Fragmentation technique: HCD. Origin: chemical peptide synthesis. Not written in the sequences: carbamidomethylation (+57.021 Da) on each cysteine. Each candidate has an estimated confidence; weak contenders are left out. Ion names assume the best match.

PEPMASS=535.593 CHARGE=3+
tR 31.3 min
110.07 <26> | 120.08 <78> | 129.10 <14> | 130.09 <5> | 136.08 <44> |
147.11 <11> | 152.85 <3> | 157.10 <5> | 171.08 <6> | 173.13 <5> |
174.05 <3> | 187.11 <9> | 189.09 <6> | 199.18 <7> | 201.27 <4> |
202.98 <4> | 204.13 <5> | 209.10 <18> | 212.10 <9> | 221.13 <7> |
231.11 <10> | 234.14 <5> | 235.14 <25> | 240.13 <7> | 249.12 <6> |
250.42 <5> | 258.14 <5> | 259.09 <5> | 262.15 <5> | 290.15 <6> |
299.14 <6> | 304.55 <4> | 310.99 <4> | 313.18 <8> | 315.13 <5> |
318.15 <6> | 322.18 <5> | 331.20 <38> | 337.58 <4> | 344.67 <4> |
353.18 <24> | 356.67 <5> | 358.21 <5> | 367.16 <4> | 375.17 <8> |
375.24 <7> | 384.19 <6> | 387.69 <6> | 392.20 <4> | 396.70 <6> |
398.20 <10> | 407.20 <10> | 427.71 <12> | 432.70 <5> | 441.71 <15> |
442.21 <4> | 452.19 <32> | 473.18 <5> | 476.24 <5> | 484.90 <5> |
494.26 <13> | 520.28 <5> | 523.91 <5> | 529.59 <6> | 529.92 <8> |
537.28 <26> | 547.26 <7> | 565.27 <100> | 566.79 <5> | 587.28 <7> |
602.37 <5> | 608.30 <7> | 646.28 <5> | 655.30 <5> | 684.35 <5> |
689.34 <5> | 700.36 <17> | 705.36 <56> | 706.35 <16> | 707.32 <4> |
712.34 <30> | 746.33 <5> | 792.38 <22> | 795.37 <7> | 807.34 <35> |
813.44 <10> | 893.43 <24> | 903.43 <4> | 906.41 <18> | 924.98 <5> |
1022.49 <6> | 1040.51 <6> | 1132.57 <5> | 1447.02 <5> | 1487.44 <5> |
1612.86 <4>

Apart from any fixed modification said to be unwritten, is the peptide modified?
Negative.

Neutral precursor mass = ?
Neutral mass: 1603.757 Da; formula: (m/z − 1.00728) × 3.

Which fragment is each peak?
imm H 110.07, imm F 120.08, y_1-H2O 129.10, y_1-NH3 130.09, imm Y 136.08, y_1 147.11, y_3-H2O++ 157.10, int(TS-H2O) 171.08, int(TS) 189.09, b_2 209.10, int(PN) 212.10, int(FT-CO) 221.13, int(FT-H2O) 231.11, y_2 234.14, int(FT) 249.12, int(SPN) 299.14, y_3-H2O 313.18, int(AEGG) 315.13, y_3 331.20, y_6-NH3++ 344.67, y_6++ 353.18, b_7++ 356.67, int(PNY) 375.17, y_7-H2O++ 387.69, y_7++ 396.70, b_8-H2O++ 398.20, b_8++ 407.20, b_9-H2O++ 441.71, b_5 452.19, y_4 494.26, precursor-H2O+++ 529.59, precursor-NH3+++ 529.92, a_6 537.28, b_6-H2O 547.26, b_6 565.27, y_5 608.30, y_6 705.36, b_7 712.34, y_7 792.38, b_8-H2O 795.37, y_8 893.43, y_9-H2O 1022.49, y_9 1040.51

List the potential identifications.
HAEGGIFTSPNYPSK
Chance of being right: 99%

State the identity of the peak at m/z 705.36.
m/z 705.36, ion y_6, the last 6 residues (PNYPSK), charge 1+.

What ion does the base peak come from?
m/z 565.27 is b_6: the first 6 residues (HAEGGI), charge 1+.

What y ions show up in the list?
y1, y2, y3, y4, y5, y6, y7, y8 and y9.